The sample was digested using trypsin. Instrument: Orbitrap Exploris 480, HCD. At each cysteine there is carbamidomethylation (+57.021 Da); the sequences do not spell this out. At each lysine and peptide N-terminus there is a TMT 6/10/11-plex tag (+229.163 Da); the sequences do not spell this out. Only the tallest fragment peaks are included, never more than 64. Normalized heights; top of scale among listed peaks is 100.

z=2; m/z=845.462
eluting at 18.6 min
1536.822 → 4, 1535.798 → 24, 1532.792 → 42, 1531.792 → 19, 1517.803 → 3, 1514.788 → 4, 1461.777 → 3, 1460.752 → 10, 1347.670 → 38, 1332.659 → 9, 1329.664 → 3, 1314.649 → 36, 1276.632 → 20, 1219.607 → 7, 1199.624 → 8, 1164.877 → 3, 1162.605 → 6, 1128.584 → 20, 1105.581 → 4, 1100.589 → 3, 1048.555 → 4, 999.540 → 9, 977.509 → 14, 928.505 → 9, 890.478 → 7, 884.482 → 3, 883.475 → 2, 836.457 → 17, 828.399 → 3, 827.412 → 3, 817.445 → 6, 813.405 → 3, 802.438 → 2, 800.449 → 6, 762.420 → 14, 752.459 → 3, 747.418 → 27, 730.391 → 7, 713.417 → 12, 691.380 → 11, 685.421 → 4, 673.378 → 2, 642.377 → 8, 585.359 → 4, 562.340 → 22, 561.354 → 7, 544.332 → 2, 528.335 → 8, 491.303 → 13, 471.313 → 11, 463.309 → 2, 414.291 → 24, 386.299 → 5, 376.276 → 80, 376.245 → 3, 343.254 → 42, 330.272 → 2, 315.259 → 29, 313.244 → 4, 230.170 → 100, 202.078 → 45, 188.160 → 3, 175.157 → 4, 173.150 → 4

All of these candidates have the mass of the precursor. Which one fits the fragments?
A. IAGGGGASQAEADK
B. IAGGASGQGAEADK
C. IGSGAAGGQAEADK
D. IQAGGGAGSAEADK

(A)
For the b and y ions, the match counts are 24 for A, 18 for B, 15 for C and 16 for D.

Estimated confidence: firm
Peak labels: {"whole tag": 230.170, "a1": 315.259, "b1": 343.254, "y1": 376.276, "a2": 386.299, "b2": 414.291, "b3": 471.313, "y2": 491.303, "b4": 528.335, "y3-H2O": 544.332, "y3": 562.340, "b5": 585.359, "b6": 642.377, "y4-H2O": 673.378, "a7": 685.421, "y4": 691.380, "b7": 713.417, "y5": 762.420, "b8": 800.449, "precursor-H2O++": 836.457, "y6": 890.478, "b9": 928.505, "y7": 977.509, "b10": 999.540, "y8": 1048.555, "a11": 1100.589, "b11": 1128.584, "b12": 1199.624, "y11": 1219.607, "y12": 1276.632, "b13": 1314.649, "y13-H2O": 1329.664, "y13": 1347.670}